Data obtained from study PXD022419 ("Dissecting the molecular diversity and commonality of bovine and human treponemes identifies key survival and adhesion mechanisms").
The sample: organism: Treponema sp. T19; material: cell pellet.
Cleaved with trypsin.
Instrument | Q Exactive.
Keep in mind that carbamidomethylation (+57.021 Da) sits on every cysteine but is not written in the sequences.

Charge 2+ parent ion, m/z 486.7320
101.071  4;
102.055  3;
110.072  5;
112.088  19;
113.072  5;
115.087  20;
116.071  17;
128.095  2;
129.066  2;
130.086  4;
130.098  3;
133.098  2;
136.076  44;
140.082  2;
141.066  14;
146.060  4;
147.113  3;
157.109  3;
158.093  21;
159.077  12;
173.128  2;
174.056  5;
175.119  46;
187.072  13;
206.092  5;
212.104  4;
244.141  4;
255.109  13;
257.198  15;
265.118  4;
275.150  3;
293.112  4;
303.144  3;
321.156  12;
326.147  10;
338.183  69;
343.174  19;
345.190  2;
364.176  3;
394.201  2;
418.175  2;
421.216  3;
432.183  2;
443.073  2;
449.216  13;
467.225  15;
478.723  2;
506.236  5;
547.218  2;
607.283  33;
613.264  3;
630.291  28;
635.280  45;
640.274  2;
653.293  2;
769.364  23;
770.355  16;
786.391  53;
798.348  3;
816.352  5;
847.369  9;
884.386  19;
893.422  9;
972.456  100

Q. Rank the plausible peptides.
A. ADRYEYR (confidence 0.99)

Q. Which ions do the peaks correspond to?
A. 102.055 Imm-E; 112.088 Imm-R-NH3; 136.076 Imm-Y; 157.109 y1-H2O; 158.093 y1-NH3; 159.077 a2; 175.119 y1; 187.072 b2; 265.118 internal YE-CO; 293.112 internal YE; 321.156 y2-NH3; 326.147 b3-NH3; 338.183 y2; 343.174 b3; 449.216 y3-H2O; 467.225 y3; 506.236 b4; 607.283 a5; 613.264 y4-NH3; 630.291 y4; 635.280 b5; 769.364 y5-NH3; 786.391 y5; 798.348 b6; 884.386 y6-NH3; 972.456 parent

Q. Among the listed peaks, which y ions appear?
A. y1, y2, y3, y4 and y5.